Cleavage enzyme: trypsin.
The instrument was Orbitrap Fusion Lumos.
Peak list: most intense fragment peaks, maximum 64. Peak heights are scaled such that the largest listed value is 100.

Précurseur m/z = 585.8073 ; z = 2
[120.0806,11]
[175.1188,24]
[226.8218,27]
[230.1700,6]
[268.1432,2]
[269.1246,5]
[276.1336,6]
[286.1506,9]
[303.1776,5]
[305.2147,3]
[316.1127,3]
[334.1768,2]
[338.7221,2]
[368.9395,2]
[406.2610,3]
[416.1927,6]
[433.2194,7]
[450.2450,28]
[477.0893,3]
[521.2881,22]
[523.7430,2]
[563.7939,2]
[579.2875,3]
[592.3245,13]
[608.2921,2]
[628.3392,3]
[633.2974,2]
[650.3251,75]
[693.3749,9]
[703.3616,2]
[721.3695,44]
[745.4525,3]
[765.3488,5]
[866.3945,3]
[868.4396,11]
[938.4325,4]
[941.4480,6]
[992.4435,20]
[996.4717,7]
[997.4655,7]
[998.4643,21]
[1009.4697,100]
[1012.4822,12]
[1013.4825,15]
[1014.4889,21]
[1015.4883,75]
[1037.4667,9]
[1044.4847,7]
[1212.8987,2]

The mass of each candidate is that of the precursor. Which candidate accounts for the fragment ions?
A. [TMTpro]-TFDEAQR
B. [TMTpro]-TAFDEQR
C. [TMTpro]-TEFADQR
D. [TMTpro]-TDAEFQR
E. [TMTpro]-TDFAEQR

Which one? D, [TMTpro]-TDAEFQR.

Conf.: very high
Assigned peaks:
- 120.08: immonium F
- 175.12: y(1)
- 276.13: internal FQ
- 286.15: y(2)-NH3
- 303.18: y(2)
- 305.21: cleaved tag
- 316.11: internal DAE
- 406.26: b(1)
- 433.22: y(3)-NH3
- 450.25: y(3)
- 521.29: b(2)
- 579.29: y(4)
- 592.32: b(3)
- 633.30: y(5)-NH3
- 650.33: y(5)
- 693.37: a(4)
- 703.36: b(4)-H2O
- 721.37: b(4)
- 765.35: y(6)
- 868.44: b(5)